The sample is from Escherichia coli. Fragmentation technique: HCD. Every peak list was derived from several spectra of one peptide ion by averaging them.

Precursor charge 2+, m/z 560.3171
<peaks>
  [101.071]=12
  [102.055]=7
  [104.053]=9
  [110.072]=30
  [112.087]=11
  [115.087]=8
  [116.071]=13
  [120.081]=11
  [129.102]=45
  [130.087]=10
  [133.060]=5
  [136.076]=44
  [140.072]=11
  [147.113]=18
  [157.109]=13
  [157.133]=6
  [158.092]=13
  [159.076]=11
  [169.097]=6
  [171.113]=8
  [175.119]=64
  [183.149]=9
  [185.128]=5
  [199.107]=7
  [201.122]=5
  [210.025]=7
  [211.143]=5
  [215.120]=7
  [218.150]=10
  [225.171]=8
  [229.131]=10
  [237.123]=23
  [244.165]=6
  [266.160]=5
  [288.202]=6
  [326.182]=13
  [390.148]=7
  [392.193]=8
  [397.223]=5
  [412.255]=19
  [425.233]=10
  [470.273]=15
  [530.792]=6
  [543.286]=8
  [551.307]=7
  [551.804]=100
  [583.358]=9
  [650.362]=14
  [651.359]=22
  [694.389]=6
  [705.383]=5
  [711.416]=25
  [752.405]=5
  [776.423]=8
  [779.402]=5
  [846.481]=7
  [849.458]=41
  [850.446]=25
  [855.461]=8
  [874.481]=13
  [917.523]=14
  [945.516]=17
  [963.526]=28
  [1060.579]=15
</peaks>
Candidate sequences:
  RLAELQYAR (99%)
Modifications: none | Monoisotopic mass: 1118.6196 Da | Protein: UvrABC system protein B (uvrB, P0A8F8) | Order taken from the database: none
Identified fragments: y1 +R 175.12, y5 650.36, y6 +E 779.40, y7 +A 850.45, y8 +L 963.53, b4 470.27, b5 +L 583.36, b6 +Q 711.42, b7 +Y 874.48, b8 +A 945.52, y1-H2O 157.11, y1-NH3 158.09, y2-NH3 229.13, y3-NH3 392.19, b6-NH3 694.39, a7 846.48, a8 917.52, parent-H2O++ 551.31, parent-NH3++ 551.80, int(LA-CO) 157.13, int(LA) 185.13, imm(Q) 101.07, imm(E) 102.06, imm(R-NH3) 112.09, imm(Y) 136.08